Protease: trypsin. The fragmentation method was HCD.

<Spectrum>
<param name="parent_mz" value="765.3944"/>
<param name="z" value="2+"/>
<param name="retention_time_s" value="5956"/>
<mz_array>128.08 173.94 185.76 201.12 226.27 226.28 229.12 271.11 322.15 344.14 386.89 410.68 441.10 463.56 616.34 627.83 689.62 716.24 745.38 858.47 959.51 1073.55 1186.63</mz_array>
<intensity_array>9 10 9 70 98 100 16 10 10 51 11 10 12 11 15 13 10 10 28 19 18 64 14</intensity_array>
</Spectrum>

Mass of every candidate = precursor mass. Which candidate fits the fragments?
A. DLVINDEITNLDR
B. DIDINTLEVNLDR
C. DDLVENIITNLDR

The peptide is DIDINTLEVNLDR (B). Count the b and y ions that match: 1 for A, 8 for B and 2 for C.

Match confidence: 99%
Peak assignments:
mz,ion
201.12,a2
1073.55,y9
344.14,b3
745.38,y6
858.47,y7
959.51,y8
229.12,b2
616.34,y5
1186.63,y10